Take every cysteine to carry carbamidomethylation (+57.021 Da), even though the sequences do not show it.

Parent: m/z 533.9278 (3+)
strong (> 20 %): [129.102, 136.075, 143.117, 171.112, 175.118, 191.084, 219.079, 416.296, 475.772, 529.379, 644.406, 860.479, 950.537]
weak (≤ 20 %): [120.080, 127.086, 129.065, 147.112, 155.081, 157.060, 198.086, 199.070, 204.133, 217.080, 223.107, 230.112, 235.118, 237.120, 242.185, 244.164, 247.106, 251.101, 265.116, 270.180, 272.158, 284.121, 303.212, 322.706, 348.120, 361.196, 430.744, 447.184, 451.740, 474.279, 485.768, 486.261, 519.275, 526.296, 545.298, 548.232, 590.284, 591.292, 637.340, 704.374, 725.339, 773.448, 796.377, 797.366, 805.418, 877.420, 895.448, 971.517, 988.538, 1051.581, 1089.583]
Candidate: M[Oxidation]AEYTQSEDIIKR
Confidence in the match: near certain, 99%
Modifications: oxidation on M1; Elemental formula: C67H110N18O25S; Error: +0.3 ppm; Explained intensity: 43%; Bond coverage: 11 of 12; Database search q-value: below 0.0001; Protein match: Transketolase (PTTT1_LOCUS46362, A0A8J9SVE5); Location: 211-223; Organism: Phaeodactylum tricornutum; Order taken from the database: M1-A2
Peak assignments: 136.075 [imm Y], 155.081 [b2-CH4SO], 175.118 [y1], 191.084 [a2], 219.079 [b2], 284.121 [b3-CH4SO], 303.212 [y2], 322.706 [y5^2+], 348.120 [b3], 416.296 [y3], 430.744 [y7^2+], 447.184 [b4-CH4SO], 485.768 [y8-H2O^2+], 486.261 [y8-NH3^2+], 529.379 [y4], 545.298 [y9^2+], 548.232 [b5-CH4SO], 644.406 [y5], 773.448 [y6], 860.479 [y7], 971.517 [y8-NH3], 988.538 [y8], 1089.583 [y9]

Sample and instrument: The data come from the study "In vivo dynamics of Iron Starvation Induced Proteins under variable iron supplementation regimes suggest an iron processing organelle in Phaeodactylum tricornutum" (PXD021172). The sample material stems from Phaeodactylum tricornutum. Conditions of this sample: material: cells. The proteins had been digested by trypsin. The experiment used Q Exactive Plus as its mass spectrometer.